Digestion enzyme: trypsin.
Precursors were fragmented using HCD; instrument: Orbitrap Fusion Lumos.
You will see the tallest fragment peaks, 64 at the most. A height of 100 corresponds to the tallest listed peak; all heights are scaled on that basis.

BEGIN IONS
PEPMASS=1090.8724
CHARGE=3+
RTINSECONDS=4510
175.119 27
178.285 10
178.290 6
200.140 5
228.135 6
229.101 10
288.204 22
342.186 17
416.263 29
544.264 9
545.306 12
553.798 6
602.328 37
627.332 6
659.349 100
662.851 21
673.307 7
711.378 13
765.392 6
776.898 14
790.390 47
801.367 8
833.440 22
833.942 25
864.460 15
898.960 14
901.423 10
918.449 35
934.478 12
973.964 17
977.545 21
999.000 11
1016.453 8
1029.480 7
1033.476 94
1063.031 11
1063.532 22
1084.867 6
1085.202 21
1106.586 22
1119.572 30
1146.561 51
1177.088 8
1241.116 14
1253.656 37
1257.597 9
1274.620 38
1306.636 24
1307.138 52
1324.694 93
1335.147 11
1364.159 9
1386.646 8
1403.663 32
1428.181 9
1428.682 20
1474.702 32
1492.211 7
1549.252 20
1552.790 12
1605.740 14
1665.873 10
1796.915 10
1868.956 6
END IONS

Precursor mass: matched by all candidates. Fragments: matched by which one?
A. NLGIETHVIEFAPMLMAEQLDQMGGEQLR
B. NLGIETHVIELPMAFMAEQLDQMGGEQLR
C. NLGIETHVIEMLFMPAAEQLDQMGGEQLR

A.

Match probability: 99%
Matched peaks: y1 at 175.119 | a2 at 200.140 | b2 at 228.135 | int PM at 229.101 | y2 at 288.204 | int PML at 342.186 | y3 at 416.263 | int PMLMA at 544.264 | y4 at 545.306 | b10(2+) at 553.798 | y5 at 602.328 | b11(2+) at 627.332 | y6 at 659.349 | b12(2+) at 662.851 | int PMLMAE at 673.307 | b13(2+) at 711.378 | b7 at 765.392 | b14(2+) at 776.898 | y7 at 790.390 | b15(2+) at 833.440 | b15(2+) M+1 at 833.942 | b8 at 864.460 | b16(2+) at 898.960 | y8-17 at 901.423 | y8 at 918.449 | b17(2+) at 934.478 | y17(2+) at 973.964 | b9 at 977.545 | b18(2+) at 999.000 | y9-17 at 1016.453 | y9 at 1033.476 | b19(2+) at 1063.031 | b19(2+) M+1 at 1063.532 | p-18(3+) at 1084.867 | p-17(3+) at 1085.202 | b10 at 1106.586 | b20(2+) at 1119.572 | y10 at 1146.561 | b21(2+) at 1177.088 | b22(2+) at 1241.116 | b11 at 1253.656 | y11-17 at 1257.597 | y11 at 1274.620 | b23(2+) at 1306.636 | b23(2+) M+1 at 1307.138 | b12 at 1324.694 | b24(2+) at 1335.147 | y24-17(2+) at 1364.159 | y12-17 at 1386.646 | y12 at 1403.663 | b26(2+) at 1428.181 | y25-17(2+) at 1428.682 | y13 at 1474.702 | b27(2+) at 1492.211 | b14 at 1552.790 | y14 at 1605.740 | b15 at 1665.873 | b16 at 1796.915